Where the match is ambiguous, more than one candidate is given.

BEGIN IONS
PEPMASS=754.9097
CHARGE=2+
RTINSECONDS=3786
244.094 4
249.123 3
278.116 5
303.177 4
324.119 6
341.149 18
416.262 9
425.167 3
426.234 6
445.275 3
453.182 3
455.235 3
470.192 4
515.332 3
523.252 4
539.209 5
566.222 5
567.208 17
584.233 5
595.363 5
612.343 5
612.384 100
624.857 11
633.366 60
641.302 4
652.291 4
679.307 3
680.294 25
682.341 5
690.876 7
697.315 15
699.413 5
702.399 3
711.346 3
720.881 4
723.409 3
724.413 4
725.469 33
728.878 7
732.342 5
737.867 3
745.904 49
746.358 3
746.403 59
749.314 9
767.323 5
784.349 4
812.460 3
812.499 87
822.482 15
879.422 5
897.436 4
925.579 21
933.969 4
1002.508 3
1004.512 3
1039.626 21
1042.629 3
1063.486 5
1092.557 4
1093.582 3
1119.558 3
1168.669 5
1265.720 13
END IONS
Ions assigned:
y5	612.38
y7	812.50
y11²⁺	633.37
prec-NH3²⁺	746.40
prec-H2O²⁺	745.90
y6	725.47
b6-NH3	680.29
y9	1039.63
y8	925.58
b3	341.15
b5-NH3	567.21
b6	697.32
y11	1265.72
y11-NH3²⁺	624.86
y3	416.26
y12²⁺	690.88
b3-NH3	324.12
b7-NH3	767.32
b5-H2O	566.22
b5	584.23
y5-NH3	595.36
b8-H2O	879.42
y10	1168.67
b7	784.35
b4	470.19
b8	897.44
y2	303.18
b2	244.09
y4	515.33
b6-H2O	679.31
Top candidate: QDPENLSLPVLQR
How sure: 99%
Lower-ranked matches: -
Modifications: none
Elemental formula: C65H109N19O22
Monoisotopic mass: 1507.7995 Da
Error: +3.6 ppm
Explained intensity: 80%
Neutral mass: 1507.805 Da
Stretches of unproven order: Q12-R13

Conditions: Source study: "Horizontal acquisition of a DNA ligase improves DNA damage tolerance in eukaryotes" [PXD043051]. Sample: Adineta vaga. Conditions of this sample: material: whole animal soluble protein extract. The proteins underwent trypsin digestion. The mass spectrometer used for acquisition was timsTOF Pro.